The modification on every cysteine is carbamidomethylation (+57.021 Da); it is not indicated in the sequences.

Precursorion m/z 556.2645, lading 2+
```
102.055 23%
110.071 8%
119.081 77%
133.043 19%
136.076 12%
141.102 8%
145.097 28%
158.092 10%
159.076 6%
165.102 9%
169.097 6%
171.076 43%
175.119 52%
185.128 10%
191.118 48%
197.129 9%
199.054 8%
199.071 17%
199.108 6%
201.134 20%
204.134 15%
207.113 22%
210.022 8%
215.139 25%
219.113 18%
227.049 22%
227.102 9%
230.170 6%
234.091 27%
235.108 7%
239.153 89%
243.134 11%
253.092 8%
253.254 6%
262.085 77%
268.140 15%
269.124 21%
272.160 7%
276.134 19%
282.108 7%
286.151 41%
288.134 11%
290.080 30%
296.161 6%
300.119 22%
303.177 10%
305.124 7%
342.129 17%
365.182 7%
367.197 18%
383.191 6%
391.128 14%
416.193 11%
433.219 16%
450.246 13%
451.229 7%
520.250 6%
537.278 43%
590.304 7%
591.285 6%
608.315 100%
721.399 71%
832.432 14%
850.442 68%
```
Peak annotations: 175.119: y1; 303.177: y2; 450.246: y3; 537.278: y4; 608.315: y5; 721.399: y6; 850.442: y7; 262.085: b2; 391.128: b3; 158.092: y1-NH3; 286.151: y2-NH3; 433.219: y3-NH3; 520.250: y4-NH3; 590.304: y5-H2O; 591.285: y5-NH3; 832.432: y7-H2O; 234.091: a2; 159.076: int AS; 185.128: int IA; 207.113: int SF-CO; 215.139: int EI-CO; 235.108: int SF; 243.134: int EI; 272.160: int IAS; 276.134: int FQ; 290.080: int CE; 102.055: imm. E; 133.043: imm. C(cam)
Peptide call: TCEIASFQR, probability 99%
Mods: only the fixed ones
Chemical formula: C46H74N14O16S
Precursor error: +1.5 ppm
Explained intensity: 54%
Bond coverage: 7 of 8
Protein: VWFA domain-containing protein (MGAL_10B020814, A0A8B6CPW3)
Protein positions: 481-489
Residues the ladder does not order: T1-C2

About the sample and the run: Organism(s): Mytilus galloprovincialis. Digestion: trypsin. Spectrometer: LTQ Orbitrap Elite.